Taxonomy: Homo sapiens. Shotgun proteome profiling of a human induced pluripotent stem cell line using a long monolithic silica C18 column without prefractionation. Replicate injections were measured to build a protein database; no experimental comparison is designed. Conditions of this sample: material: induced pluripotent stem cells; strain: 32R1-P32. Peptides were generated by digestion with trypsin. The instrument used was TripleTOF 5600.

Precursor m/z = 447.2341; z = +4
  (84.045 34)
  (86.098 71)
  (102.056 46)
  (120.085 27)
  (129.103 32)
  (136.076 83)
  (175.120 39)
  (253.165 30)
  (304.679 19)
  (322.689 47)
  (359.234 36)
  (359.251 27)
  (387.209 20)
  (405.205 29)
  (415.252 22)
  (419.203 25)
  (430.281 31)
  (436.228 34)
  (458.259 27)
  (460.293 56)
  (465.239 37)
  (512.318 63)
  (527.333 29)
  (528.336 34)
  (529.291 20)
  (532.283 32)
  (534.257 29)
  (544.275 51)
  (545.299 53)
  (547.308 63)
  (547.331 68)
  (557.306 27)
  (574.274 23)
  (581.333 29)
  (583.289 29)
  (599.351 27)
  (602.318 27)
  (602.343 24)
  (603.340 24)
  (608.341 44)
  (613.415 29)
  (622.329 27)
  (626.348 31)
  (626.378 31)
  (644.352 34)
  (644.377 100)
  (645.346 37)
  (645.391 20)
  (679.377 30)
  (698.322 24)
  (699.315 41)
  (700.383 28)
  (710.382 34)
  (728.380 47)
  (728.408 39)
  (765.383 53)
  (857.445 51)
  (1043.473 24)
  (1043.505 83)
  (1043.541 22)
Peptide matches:
1. IRLESEEEGVPSTAIR | confident, 99%
Mods: none
Error: -10.9 ppm
Share of listed intensity explained: 38%
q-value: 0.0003
From protein: Cyclin-dependent kinase 1 (CDK1, P06493)
Position in protein: 35-50
Organism: Homo sapiens
Measured neutral mass: 1784.907 Da
Order taken from the database: I1-E4, E8-G9, A14-I15
Fragment ions:
imm(E-H2O): 84.05
imm(L/I): 86.10
imm(E): 102.06
y1: 175.12
b2-NH3: 253.17
y6 2+: 322.69
y3: 359.23
y4: 460.29
b4: 512.32
y5: 547.33
b5-H2O: 581.33
b5: 599.35
y6: 644.38
b6-H2O: 710.38
b6: 728.38
b7: 857.45
b9: 1043.51